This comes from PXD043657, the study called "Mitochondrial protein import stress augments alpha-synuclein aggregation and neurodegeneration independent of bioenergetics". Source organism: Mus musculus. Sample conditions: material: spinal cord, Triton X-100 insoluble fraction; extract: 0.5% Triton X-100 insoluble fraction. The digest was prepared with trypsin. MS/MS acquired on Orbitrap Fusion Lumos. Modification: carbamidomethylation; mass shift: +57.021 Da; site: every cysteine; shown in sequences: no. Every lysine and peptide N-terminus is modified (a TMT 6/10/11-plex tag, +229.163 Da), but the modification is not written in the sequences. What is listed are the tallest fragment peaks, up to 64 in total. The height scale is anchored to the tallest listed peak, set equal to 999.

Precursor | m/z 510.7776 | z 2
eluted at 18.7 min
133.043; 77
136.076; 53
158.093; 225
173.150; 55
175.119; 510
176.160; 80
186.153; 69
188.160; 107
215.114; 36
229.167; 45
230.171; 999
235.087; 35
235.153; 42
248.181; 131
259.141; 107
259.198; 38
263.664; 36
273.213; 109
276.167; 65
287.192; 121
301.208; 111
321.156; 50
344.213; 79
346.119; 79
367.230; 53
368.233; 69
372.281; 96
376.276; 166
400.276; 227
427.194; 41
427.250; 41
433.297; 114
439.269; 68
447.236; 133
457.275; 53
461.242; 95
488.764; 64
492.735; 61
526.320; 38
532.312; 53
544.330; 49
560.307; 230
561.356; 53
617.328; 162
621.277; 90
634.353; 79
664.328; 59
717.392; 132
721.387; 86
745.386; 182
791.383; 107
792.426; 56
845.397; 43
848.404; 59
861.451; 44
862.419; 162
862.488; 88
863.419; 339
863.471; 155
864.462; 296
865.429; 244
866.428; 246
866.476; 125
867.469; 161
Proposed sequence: GICGQTR, 0.99
Modified residues: only the fixed ones | Monoisotopic mass: 1019.5385 Da | Mass error: +2.1 ppm | Matched intensity: 43% | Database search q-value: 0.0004 | Neutral mass: 1019.541 Da
Peak annotations:
133.04	immonium C(cam)
158.09	y1-NH3
175.12	y1
230.17	intact tag
259.14	y2-NH3
259.20	a1
276.17	y2
287.19	b1
346.12	int. CGQ
372.28	a2
400.28	b2
532.31	a3
560.31	b3
617.33	b4
621.28	y5
717.39	a5
745.39	b5